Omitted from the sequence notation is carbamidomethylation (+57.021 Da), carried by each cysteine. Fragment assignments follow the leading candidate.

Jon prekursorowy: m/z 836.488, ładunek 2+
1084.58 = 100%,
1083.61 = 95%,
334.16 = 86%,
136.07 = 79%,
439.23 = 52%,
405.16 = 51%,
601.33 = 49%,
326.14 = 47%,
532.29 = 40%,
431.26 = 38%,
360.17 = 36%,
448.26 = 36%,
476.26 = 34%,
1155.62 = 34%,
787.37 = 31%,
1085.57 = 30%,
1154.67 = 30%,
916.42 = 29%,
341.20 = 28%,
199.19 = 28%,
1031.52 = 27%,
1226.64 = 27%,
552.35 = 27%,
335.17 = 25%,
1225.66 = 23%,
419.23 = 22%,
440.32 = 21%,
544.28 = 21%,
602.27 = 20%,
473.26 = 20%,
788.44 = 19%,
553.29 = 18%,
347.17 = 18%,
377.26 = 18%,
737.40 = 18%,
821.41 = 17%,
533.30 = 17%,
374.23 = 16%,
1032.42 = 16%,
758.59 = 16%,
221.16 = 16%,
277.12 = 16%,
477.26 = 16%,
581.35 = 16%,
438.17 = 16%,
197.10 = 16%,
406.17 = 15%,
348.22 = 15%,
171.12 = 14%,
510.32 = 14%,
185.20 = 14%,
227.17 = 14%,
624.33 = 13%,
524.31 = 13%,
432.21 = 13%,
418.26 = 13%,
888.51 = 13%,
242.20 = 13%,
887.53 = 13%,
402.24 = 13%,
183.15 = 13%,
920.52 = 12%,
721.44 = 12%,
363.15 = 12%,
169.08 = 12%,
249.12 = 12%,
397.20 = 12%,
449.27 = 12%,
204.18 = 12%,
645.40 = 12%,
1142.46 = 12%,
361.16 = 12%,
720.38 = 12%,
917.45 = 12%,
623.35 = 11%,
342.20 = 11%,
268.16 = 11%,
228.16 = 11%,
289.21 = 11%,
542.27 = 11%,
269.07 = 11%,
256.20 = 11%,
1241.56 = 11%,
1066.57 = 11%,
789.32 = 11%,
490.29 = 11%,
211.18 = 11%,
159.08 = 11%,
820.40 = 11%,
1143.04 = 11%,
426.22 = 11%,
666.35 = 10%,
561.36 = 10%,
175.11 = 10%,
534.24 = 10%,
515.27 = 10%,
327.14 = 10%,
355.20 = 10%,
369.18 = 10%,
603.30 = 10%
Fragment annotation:
136.07	Imm-Y
171.12	b2
334.16	b3
347.17	y3
418.26	y4
419.23	a4
490.29	a5
515.27	y5-17
532.29	y5
533.30	y5 isotope
542.27	y10^2
561.36	a6
645.40	y6
758.59	y7
887.53	y8
1066.57	y10-17
1083.61	y10
1154.67	y11
1225.66	y12
Peptide candidates: {"IGYLAAPVELINATVK": "confident, 99%"}
Modifications: none | Theoretical neutral mass: 1670.9607 Da | Share of listed intensity explained: 25% | Bond coverage: 11 of 15 | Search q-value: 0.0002 | Residues whose order the peaks leave open: I1-G2, P7-V8, T14-K16

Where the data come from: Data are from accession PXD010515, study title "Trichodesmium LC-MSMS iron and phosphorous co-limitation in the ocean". This sample is of Trichodesmium erythraeum IMS101 origin. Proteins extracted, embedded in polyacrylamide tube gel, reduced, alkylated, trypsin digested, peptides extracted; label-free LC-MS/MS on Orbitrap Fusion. Experimental condition: strain: IMS101. Peptides were generated by digestion with trypsin. Data acquired on Orbitrap Fusion. Fragment masses are of low resolution, good to about 0.5 m/z.